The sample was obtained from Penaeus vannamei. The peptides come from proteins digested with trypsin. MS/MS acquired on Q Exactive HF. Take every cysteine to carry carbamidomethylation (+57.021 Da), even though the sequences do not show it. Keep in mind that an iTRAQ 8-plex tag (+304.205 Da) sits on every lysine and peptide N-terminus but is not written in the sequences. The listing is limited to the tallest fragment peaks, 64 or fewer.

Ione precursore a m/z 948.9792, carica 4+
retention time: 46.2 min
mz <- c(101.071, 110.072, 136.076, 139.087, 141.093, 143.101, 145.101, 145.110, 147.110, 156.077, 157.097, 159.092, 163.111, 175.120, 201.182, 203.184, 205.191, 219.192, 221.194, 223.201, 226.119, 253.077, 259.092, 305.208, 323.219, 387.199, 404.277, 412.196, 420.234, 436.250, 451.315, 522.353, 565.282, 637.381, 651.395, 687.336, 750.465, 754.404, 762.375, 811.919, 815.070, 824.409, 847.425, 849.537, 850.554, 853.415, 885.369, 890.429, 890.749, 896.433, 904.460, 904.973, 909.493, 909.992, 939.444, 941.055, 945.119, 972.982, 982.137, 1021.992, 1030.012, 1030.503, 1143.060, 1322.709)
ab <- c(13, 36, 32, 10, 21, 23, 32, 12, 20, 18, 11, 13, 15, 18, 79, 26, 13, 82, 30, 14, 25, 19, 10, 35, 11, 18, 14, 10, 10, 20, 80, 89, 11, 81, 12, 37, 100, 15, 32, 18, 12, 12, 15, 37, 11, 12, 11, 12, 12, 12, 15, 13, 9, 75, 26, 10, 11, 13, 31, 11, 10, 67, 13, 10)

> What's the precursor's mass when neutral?
3791.888 Da = 4 × (m/z − 1.00728).

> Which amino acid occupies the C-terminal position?
Lysine, symbol K.

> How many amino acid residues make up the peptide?
Its length is 24 residues.

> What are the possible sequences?
METFFKDDANHDPQWSEEQVIDAK
How sure: 99%

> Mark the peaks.
451.32 -> y1; 522.35 -> y2; 637.38 -> y3; 750.47 -> y4; 849.54 -> y5; 1322.71 -> y9; 436.25 -> b1; 754.40 -> b7^2; 811.92 -> b8^2; 847.43 -> b9^2; 904.46 -> b10^2; 972.98 -> b11^2; 1030.50 -> b12^2; 687.34 -> b12^3; 1143.06 -> b14^2; 762.38 -> b14^3; 824.41 -> b15^3; 853.42 -> b16^3; 896.43 -> b17^3; 939.44 -> b18^3; 982.14 -> b19^3; 1021.99 -> b12-NH3^2; 226.12 -> internal-PQ; 259.09 -> internal-EE; 412.20 -> internal-PQW; 101.07 -> imm. Q; 110.07 -> imm. H; 159.09 -> imm. W

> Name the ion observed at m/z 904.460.
It is b10^2 at m/z 904.460: the first 10 residues (METFFKDDAN), charge 2+.

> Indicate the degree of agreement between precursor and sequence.
Taking 948.9790 as the calculated m/z, the error equals +0.2 ppm.